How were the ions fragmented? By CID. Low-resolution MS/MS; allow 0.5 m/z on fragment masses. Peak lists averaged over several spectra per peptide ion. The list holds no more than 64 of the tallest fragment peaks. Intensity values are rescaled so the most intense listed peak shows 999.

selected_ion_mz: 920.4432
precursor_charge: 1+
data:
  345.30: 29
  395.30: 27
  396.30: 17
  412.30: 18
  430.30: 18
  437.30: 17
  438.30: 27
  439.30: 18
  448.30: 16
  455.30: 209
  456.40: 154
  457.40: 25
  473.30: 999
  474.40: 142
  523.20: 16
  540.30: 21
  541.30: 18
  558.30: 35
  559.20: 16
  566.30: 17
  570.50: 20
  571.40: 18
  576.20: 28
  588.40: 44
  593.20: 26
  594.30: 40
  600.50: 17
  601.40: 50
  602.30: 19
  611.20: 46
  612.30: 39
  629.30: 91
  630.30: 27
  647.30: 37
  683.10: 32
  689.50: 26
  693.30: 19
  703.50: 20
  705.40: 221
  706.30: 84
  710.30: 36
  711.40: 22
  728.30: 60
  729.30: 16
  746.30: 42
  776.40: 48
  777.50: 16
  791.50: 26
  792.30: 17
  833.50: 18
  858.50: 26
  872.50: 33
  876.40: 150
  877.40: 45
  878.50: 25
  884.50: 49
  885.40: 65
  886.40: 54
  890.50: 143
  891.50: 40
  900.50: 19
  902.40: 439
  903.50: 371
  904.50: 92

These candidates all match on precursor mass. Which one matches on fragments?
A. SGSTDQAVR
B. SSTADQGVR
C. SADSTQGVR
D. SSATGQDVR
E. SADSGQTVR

A, which is SGSTDQAVR.

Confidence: very strong, 99%
Peak identities: y4 473.30 | b7-H2O 629.30 | prec-H2O 902.40 | y4 13C 474.40 | b7-H2O 13C 630.30